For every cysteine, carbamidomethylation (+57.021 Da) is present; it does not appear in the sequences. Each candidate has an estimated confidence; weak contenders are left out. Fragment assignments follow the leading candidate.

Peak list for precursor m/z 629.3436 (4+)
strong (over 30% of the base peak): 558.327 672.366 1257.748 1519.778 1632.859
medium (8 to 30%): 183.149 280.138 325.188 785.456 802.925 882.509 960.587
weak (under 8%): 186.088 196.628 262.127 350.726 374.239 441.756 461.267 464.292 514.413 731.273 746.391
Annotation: y4 = 374.239; y5 +S = 461.267; y6 +P = 558.327; y7 +N = 672.366; y8 +I = 785.456; y9 +P = 882.509; y9++ = 441.756; b3 +AAH = 280.138; b15 = 1519.778; b16 +I = 1632.859; b3-H2O = 262.127; PIN internal = 325.188
Putative peptide: AAHAVRDGATRLNGEIPINPSGGLK (prob. 90%)
Calculated mass: 2513.3463 Da | Intensity explained: 77% | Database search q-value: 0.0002 | Species: Nitrososphaera viennensis | Neutral mass: 2513.345 Da | Order not shown by the fragments: A1-H3, A4-E15, G22-K25

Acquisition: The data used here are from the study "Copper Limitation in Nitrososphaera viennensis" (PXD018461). Species sampled: Nitrososphaera viennensis EN76. Recorded for this sample: strain: EN76; material: cells; treatment: copper limitation (TETA chelator); time: 13 days; extract: TRIzol protein extract. Proteins were cut into peptides with trypsin. Mass spectrometer used: Q Exactive Plus. Fragment peaks have been charge-reduced to 1+ wherever their charge could be determined.